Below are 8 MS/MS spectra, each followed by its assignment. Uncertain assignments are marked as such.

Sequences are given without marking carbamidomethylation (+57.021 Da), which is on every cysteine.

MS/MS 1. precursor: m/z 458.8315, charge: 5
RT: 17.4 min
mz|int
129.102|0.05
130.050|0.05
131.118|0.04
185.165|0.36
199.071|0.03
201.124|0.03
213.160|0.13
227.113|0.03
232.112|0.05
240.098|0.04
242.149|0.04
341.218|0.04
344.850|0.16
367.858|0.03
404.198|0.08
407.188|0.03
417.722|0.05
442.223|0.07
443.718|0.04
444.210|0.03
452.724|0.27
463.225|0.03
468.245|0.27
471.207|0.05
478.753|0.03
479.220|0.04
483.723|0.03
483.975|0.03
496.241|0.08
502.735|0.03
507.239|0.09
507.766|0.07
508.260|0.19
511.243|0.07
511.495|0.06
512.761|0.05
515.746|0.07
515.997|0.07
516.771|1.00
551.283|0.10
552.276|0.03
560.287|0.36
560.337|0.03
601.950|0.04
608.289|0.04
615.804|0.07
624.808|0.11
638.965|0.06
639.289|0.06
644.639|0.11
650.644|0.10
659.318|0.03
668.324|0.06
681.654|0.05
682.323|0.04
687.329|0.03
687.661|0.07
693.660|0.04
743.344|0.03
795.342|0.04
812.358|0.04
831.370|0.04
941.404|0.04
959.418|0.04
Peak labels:
y1-H2O 129.102
a2 185.165
b2 213.160
int. LQ 242.149
b3 341.218
y8+++ 344.850
y6++ 417.722
y7++ 468.245
y8-H2O++ 507.766
y8-NH3++ 508.260
b9-H2O++ 512.761
y8++ 516.771
y9-H2O++ 551.283
y9++ 560.287
y10-H2O++ 615.804
y10++ 624.808
y16+++ 650.644
y11-H2O++ 659.318
y11++ 668.324
Best match: VLQQERNSSESPTCSRRQK
Assignment confidence: 90%
Not ruled out: none close
Intensity explained: 58%
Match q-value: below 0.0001
Order not shown by the fragments: V1-L2, Q4-S8, C14-K19

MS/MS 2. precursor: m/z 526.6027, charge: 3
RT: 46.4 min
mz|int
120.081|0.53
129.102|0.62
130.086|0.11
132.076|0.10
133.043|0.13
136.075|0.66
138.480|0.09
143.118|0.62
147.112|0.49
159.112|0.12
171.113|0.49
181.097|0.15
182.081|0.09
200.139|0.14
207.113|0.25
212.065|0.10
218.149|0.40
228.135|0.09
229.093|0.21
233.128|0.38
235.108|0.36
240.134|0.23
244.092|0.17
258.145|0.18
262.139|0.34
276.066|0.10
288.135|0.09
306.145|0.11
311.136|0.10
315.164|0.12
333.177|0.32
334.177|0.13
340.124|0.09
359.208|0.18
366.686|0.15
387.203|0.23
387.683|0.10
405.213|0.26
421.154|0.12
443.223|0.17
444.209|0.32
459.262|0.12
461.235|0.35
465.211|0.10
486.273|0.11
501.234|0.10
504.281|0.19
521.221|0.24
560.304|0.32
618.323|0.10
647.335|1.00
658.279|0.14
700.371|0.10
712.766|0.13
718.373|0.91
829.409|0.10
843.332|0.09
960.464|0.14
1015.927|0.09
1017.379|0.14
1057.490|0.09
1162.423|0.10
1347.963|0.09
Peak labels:
imm(F) 120.081
y1-H2O 129.102
y1-NH3 130.086
a2 143.118
y1 147.112
b2 171.113
y2-H2O 200.139
int. SF-CO 207.113
y2 218.149
int. VQ 228.135
int. NN 229.093
int. SF 235.108
b3-H2O 240.134
int. QD 244.092
b3 258.145
int. ASF-H2O 288.135
int. ASF 306.145
y3-H2O 315.164
y3 333.177
int. SFV 334.177
b4-H2O 387.203
b4 405.213
y4-H2O 443.223
y4-NH3 444.209
y4 461.235
b5-H2O 486.273
b5 504.281
y5 560.304
b6 618.323
y6 647.335
y7 718.373
y8-NH3 829.409
y9 960.464
y10-NH3 1057.490
Best match: VASFVNNQASVQDAK
Assignment confidence: 99%
Not ruled out: none close
Intensity explained: 69%
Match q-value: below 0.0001
Order not shown by the fragments: V1-A2, N7-Q8

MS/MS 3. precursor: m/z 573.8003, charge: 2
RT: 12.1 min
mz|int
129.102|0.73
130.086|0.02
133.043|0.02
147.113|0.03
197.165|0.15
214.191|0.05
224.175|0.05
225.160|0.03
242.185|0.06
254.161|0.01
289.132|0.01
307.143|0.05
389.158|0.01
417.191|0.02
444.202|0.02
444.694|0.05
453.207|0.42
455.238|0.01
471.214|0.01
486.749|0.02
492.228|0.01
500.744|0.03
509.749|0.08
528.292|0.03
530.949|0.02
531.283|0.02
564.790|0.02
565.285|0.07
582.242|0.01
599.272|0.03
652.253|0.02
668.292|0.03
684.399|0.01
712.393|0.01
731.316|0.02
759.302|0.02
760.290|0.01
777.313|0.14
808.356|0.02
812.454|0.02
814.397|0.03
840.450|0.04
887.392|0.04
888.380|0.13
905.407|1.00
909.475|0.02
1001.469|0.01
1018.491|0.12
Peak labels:
y1-H2O 129.102
y1-NH3 130.086
imm(C(cam)) 133.043
y1 147.113
a2 214.191
b2-H2O 224.175
b2-NH3 225.160
b2 242.185
int. PR 254.161
y2-H2O 289.132
y2 307.143
y3-H2O 417.191
y7-NH3++ 444.694
y7++ 453.207
int. PRCG 471.214
y4 492.228
b8++ 500.744
y8++ 509.749
parent-H2O++ 564.790
parent-NH3++ 565.285
int. PRCGQ 599.272
y5 652.253
a6 684.399
b6 712.393
int. PRCGQC 759.302
y6 808.356
a7 812.454
b7 840.450
y7-NH3 888.380
y7 905.407
y8-NH3 1001.469
y8 1018.491
Best match: KIPRCGQCK
Assignment confidence: 90%
Not ruled out: none close
Intensity explained: 85%
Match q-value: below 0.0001
Order not shown by the fragments: none

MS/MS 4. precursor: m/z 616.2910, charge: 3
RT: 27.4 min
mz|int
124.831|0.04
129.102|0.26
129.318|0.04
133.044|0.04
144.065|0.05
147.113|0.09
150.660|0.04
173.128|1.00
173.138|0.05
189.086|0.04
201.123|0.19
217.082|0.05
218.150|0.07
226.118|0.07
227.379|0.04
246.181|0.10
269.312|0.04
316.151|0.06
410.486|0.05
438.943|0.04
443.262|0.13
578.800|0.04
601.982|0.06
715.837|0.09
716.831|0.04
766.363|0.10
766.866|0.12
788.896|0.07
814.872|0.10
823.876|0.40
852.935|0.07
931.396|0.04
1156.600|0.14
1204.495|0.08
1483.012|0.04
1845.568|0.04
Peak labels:
y1-H2O 129.102
imm(C(cam)) 133.044
y1 147.113
a2 173.128
int. DT-CO 189.086
b2 201.123
int. DT 217.082
y2 218.150
int. PQ 226.118
b3 316.151
y4 443.262
y10++ 578.800
y13++ 715.837
y14++ 766.363
y14++ isotope 766.866
y15-H2O++ 814.872
y15++ 823.876
y10 1156.600
Best match: TVDTGGCPTERETPQAK
Assignment confidence: 90%
Not ruled out: none close
Intensity explained: 76%
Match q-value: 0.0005
Order not shown by the fragments: T1-V2, G5-C7, P8-T13, P14-Q15

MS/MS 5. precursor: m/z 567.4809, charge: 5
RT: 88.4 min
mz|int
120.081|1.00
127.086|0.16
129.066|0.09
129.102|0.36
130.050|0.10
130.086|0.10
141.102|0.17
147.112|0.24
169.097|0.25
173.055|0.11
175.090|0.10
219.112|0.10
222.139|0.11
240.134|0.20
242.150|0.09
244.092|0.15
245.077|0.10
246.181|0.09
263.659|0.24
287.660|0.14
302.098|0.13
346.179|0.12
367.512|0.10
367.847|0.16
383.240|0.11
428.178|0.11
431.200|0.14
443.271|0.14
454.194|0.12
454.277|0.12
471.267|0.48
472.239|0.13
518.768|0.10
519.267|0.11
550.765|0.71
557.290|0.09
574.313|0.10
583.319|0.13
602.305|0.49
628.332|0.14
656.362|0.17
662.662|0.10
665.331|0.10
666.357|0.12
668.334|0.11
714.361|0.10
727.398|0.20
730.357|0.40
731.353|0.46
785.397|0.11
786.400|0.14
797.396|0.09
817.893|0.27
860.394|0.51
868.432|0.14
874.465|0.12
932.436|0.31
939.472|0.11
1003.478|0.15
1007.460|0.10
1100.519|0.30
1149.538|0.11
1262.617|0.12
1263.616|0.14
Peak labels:
imm(F) 120.081
y1-H2O 129.102
y1-NH3 130.086
int. PA-CO 141.102
y1 147.112
int. PA 169.097
int. FA 219.112
int. PAA 240.134
int. DE 245.077
y2 246.181
y10+++ 367.512
y3 383.240
y7++ 431.200
a5 443.271
y4 454.277
b5 471.267
int. KDEV 472.239
y10-CH4SO++ 518.768
y10-CH4SO++ isotope 519.267
y10++ 550.765
a6 574.313
y5 583.319
b6 602.305
y6 714.361
b7 731.353
y7-CH4SO 797.396
b15++ 817.893
b8 860.394
y8-CH4SO 868.432
y8 932.436
y9-CH4SO 939.472
y9 1003.478
b9 1007.460
y10 1100.519
b11 1149.538
b12 1262.617
b12 isotope 1263.616
Best match: ATRAAMEEFAAIKDEVPAAM[Oxidation]MEAHVK
Assignment confidence: 50%
Not ruled out: ATRAAMEEFAAIKDEVPAAMM[Oxidation]EAHVK 50%
The doubt is over which residue is modified.

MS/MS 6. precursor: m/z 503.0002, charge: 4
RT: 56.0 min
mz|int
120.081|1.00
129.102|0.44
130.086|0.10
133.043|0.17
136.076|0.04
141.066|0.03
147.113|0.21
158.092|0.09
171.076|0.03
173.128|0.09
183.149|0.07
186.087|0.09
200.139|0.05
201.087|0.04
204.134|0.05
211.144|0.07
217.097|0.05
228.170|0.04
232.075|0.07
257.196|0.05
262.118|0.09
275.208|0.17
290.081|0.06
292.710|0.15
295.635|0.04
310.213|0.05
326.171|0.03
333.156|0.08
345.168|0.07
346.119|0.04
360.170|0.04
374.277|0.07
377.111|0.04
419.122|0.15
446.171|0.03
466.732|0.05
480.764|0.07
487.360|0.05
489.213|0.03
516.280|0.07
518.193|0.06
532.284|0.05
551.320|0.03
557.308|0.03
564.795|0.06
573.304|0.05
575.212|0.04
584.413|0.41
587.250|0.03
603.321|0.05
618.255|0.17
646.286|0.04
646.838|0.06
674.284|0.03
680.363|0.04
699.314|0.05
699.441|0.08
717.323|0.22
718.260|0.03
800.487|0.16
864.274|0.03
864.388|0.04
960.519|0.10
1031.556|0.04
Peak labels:
imm(F) 120.081
y1-H2O 129.102
y1-NH3 130.086
imm(C(cam)) 133.043
y1 147.113
int. NA-CO 158.092
int. PL-CO 183.149
int. NA 186.087
b2 200.139
int. PL 211.144
int. VK 228.170
int. AC 232.075
y2-H2O 257.196
int. FN 262.118
y2 275.208
int. CE 290.081
y5++ 292.710
int. PLV 310.213
int. DPL 326.171
int. FNA 333.156
int. NAC 346.119
b3 360.170
y3 374.277
int. CTD 377.111
int. CEE 419.122
y8++ 480.764
y4 487.360
b4 489.213
y9++ 516.280
int. CEEV 518.193
y10-NH3++ 564.795
y10++ 573.304
y5 584.413
b5 618.255
y11++ 646.838
b6-H2O 699.314
y6 699.441
b6 717.323
y7 800.487
b7 864.388
y8 960.519
y9 1031.556
Best match: AKCEEVFNACTDPLVKK
Assignment confidence: 99%
Not ruled out: none close
Intensity explained: 84%
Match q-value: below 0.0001
Order not shown by the fragments: A1-K2

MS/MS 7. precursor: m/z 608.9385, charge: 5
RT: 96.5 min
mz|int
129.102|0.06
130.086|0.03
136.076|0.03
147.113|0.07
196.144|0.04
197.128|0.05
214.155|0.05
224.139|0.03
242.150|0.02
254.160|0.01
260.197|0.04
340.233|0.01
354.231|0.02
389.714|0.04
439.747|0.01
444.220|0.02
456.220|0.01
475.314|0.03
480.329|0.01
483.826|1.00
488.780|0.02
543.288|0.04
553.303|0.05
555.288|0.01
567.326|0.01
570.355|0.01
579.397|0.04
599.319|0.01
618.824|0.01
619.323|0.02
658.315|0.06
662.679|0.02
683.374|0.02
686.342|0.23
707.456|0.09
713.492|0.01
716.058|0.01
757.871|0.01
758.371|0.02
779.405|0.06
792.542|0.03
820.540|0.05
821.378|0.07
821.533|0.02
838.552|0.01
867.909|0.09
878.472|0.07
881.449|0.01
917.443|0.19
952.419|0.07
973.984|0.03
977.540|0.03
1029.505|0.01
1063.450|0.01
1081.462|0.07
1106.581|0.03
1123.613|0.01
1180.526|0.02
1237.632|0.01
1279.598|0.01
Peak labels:
y1-H2O 129.102
y1-NH3 130.086
imm(Y) 136.076
y1 147.113
a2 214.155
b2-H2O 224.139
b2 242.150
int. RP 254.160
y2 260.197
b7-H2O++ 389.714
int. TARD 444.220
int. SRPD 456.220
y8-NH3++ 475.314
int. PRLL 480.329
y8++ 483.826
b9-H2O++ 488.780
b10-H2O++ 553.303
b5-NH3 567.326
int. PRLLV 579.397
b11-H2O++ 618.824
int. PRLLVQ 707.456
y6 713.492
y18+++ 716.058
b13-H2O++ 757.871
b13-H2O++ isotope 758.371
b7-NH3 779.405
b8-NH3 878.472
b9-NH3 977.540
b18-NH3++ 1029.505
b10-NH3 1106.581
b10 1123.613
b11-NH3 1237.632
Best match: QLVSRPDVVEMYDVTARDPRLLVQLK
Assignment confidence: 90%
Not ruled out: none close
Intensity explained: 61%
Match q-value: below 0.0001
Order not shown by the fragments: Q1-L2, V3-V8, V9-E10, M11-D18, P19-R20, L21-Q24

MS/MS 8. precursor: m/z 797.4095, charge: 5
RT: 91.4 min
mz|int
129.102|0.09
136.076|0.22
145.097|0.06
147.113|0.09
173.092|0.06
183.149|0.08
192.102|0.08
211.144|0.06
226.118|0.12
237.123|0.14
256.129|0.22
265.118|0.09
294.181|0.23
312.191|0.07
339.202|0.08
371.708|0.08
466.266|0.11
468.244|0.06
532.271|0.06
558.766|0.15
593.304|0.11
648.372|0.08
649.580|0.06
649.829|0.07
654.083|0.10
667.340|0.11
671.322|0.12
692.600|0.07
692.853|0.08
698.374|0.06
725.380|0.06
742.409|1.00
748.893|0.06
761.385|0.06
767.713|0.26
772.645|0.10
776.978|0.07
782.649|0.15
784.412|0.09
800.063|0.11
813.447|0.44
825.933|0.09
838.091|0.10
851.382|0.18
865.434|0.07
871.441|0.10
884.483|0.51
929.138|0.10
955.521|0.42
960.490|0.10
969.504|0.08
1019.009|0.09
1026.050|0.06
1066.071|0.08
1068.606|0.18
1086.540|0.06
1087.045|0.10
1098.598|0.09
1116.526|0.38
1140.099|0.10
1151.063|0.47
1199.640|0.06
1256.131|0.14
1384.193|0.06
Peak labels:
y1-H2O 129.102
imm(Y) 136.076
int. TA-CO 145.097
y1 147.113
int. TA 173.092
int. PL-CO 183.149
int. PL 211.144
int. PQ 226.118
a2 237.123
b2 265.118
int. PLT-H2O 294.181
int. PLT 312.191
int. PLQ 339.202
y6++ 371.708
int. QEPL 468.244
y4 532.271
b10++ 558.766
b12++ 671.322
y6-NH3 725.380
y6 742.409
b21+++ 767.713
b22+++ 800.063
y7 813.447
b7 851.382
b24+++ 871.441
y8 884.483
y9 955.521
y10 1068.606
b20++ 1086.540
b20++ isotope 1087.045
b10 1116.526
b21++ 1151.063
y11 1199.640
b23++ 1256.131
b26-NH3++ 1384.193
Best match: YTANMRNPPAPQPAVHIQGQEPLTATMLAAAPLQEQK
Assignment confidence: 90%
Not ruled out: none close
Intensity explained: 71%
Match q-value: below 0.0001
Order not shown by the fragments: Y1-T2, A3-N7, P8-A10, P11-Q12, P13-Q20, A25-T26, P32-L33, Q34-Q36

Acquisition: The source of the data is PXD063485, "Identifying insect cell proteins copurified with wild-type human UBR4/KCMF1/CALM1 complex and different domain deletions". Sample source (organism): Trichoplusia ni. Sample conditions: strain: High Five cells; material: purified recombinant human UBR4/KCMF1/CALM1 complex with copurified insect proteins; extract: HisTrap affinity and size-exclusion purification. Peptides were generated by digestion with trypsin. The instrument in this experiment was Orbitrap Exploris 480; ions were fragmented by HCD.